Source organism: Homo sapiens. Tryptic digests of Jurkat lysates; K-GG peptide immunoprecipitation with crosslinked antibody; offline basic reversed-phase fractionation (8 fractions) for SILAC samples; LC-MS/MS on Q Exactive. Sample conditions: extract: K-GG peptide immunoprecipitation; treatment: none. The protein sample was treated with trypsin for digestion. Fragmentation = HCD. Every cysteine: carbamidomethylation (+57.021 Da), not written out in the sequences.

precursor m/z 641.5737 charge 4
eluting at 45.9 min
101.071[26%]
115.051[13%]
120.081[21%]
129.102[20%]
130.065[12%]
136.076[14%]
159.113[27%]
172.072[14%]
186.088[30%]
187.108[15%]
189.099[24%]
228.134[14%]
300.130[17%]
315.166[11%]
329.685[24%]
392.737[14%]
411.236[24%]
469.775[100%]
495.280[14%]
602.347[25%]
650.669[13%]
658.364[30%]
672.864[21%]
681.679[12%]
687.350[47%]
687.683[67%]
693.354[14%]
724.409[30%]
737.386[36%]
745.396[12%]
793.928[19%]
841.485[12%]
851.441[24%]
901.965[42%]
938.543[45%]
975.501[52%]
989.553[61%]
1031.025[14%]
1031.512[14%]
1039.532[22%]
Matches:
1. GGGQSVQFTDIETLKQESPNGSRK (0.99)
Mass error: -0.7 ppm | Share of listed intensity explained: 43% | Bond coverage: 12 of 23 | Organism: Homo sapiens
Assignments:
m/z 101.071: imm Q
m/z 115.051: b2
m/z 120.081: imm F
m/z 129.102: y1-H2O
m/z 172.072: b3
m/z 300.130: b4
m/z 315.166: internal-QSV
m/z 329.685: y6²⁺
m/z 650.669: y17³⁺
m/z 658.364: y6
m/z 672.864: y12²⁺
m/z 693.354: y18³⁺
m/z 737.386: y13²⁺
m/z 745.396: y7
m/z 793.928: y14²⁺
m/z 851.441: y15²⁺
m/z 901.965: y16²⁺
m/z 975.501: y17²⁺
m/z 1031.025: y18-NH3²⁺
m/z 1039.532: y18²⁺